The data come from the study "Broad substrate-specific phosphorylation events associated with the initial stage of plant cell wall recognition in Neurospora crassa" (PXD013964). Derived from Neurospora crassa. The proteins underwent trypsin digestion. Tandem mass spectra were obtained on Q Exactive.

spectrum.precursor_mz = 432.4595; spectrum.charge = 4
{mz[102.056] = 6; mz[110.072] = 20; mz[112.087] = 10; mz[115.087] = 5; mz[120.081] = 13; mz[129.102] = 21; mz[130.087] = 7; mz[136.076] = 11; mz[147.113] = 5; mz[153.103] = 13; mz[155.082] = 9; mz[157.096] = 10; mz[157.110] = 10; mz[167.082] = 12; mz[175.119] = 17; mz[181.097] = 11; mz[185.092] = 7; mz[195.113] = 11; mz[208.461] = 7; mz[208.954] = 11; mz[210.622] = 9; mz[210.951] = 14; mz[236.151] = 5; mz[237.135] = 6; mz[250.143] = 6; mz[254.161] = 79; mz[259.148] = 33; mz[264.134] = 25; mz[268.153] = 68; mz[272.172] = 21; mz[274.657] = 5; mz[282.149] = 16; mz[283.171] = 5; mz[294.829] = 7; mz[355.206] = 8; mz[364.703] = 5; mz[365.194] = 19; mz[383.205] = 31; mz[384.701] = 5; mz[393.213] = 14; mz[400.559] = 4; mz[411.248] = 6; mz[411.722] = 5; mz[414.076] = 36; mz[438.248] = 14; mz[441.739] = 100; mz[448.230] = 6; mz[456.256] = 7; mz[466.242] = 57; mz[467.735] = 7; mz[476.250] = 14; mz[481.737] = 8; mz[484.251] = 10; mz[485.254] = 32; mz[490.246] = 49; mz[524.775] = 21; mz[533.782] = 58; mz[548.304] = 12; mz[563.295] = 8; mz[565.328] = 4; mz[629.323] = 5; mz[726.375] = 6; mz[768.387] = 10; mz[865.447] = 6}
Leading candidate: RPET[Phospho]PPSPGYHRPR (prob. 0.65) or RPETPPS[Phospho]PGYHRPR (prob. 0.35)
Species: Neurospora crassa | Observed mass: 1725.809 Da
Assigned peaks, taking the likeliest candidate:
  175.119 y1
  272.172 y2
  565.328 y4
  283.171 y4++
  364.703 y5++
  393.213 y6++
  441.739 y7++
  294.829 y7+++
  485.254 y8++
  533.782 y9++
  254.161 b2
  383.205 b3
  157.110 y1-H2O
  411.248 y3-NH3
  548.304 y4-NH3
  274.657 y4-NH3++
  768.387 y6-NH3
  384.701 y6-NH3++
  865.447 y7-NH3
  476.250 y8-H2O++
  524.775 y9-H2O++
  236.151 b2-H2O
  237.135 b2-NH3
  365.194 b3-H2O
  466.242 b4-H3PO4
  563.295 b5-H3PO4
  282.149 b5-H3PO4++
  355.206 a3
  155.082 int PG
  157.096 int PS-CO
  167.082 int PS-H2O
  185.092 int PS
  195.113 int PP
  102.056 immonium E
  110.072 immonium H
  112.087 immonium R-NH3
  136.076 immonium Y